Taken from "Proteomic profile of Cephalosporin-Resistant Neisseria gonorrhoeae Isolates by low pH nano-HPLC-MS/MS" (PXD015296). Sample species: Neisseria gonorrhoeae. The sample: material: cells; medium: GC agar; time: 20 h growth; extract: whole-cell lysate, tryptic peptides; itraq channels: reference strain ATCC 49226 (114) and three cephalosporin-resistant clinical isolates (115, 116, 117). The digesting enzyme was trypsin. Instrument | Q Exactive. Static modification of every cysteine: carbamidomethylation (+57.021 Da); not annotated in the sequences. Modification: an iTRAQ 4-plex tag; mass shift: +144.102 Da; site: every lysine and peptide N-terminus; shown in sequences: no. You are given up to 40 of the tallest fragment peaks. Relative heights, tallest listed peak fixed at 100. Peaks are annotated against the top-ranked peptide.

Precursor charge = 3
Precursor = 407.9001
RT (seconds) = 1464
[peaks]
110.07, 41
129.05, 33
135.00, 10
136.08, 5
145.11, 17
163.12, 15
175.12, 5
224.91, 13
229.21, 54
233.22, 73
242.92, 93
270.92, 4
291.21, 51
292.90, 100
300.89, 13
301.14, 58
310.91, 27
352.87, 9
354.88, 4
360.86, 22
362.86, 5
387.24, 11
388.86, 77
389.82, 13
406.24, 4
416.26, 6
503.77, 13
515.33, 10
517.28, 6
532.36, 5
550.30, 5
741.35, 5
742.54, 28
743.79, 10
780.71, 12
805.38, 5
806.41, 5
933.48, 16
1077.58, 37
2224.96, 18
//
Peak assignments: 291.21 [y1] | 532.36 [y3] | 503.77 [y7 2+] | 416.26 [b3] | 515.33 [y3-NH3] | 110.07 [imm(H)] | 145.11 [cleaved tag]
Top hit: ASIHDQIK and a sodium ion in place of a proton (+21.982 Da), position not fixed by the fragments
Estimated confidence: 0.40
Measured neutral mass: 1220.678 Da